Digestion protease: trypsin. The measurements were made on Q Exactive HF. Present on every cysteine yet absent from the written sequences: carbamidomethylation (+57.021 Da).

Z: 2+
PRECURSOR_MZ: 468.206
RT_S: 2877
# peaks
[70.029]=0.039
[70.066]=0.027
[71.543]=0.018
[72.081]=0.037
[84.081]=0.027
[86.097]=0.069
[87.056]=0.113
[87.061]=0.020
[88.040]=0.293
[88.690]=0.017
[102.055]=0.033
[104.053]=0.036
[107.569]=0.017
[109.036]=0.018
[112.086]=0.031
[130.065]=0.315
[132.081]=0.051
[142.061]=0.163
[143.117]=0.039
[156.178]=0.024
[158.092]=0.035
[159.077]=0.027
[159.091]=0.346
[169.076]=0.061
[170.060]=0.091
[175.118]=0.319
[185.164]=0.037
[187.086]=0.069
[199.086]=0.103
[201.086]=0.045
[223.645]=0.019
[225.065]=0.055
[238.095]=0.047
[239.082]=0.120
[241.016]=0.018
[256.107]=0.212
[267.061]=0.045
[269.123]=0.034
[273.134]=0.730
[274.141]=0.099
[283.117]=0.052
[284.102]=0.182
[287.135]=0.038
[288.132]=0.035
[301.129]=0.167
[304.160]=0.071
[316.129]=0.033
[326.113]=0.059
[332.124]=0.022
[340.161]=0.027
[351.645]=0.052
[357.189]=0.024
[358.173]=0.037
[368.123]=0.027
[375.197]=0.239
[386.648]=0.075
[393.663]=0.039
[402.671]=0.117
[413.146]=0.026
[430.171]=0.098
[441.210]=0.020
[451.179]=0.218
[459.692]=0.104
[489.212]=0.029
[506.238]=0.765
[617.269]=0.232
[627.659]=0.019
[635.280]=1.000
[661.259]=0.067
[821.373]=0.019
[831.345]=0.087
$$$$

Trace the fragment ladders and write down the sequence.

The 2+ precursor ion, m/z 468.206, has neutral mass 934.397 Da.

y-ion ladder, read starting at the C-terminus, from H2O plus a proton (19.018):
y1 175.118: +156.100 = R
y2 304.160: +129.042 = E
y3 375.197: +71.037 = A
y4 506.238: +131.041 = M
y5 635.280: +129.042 = E
Delta (MH+ - last y): 300.12 = possibly H + Y, or N + W (order not shown)

b series, N-terminal end first, starting from the mass of a proton (1.007):
b2 301.129: +300.122 = possibly H + Y, or N + W (order not shown)
b3 430.171: +129.042 = E

Putting the steps together: (300.122 Da)EMAER. This is not a full sequence.

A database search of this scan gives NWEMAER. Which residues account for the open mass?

NW accounts for the 300.122 gap (calc. 300.122).
Whole peptide: calculated 934.397 Da, measured 934.397.

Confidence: 99%
Interpreted peaks: 87.056 is a1, 102.055 is immonium E, 104.053 is immonium M, 112.086 is immonium R-NH3, 158.092 is y1-NH3, 159.091 is immonium W, 175.118 is y1, 201.086 is int AE, 273.134 is a2, 283.117 is b2-H2O, 284.102 is b2-NH3, 287.135 is y2-NH3, 288.132 is int WE-CO, 301.129 is b2, 304.160 is y2, 316.129 is int WE, 332.124 is int EMA, 357.189 is y3-H2O, 358.173 is y3-NH3, 375.197 is y3, 402.671 is y6-NH3²⁺, 413.146 is b3-NH3, 430.171 is b3, 459.692 is parent-NH3²⁺, 489.212 is y4-NH3, 506.238 is y4, 617.269 is y5-H2O, 635.280 is y5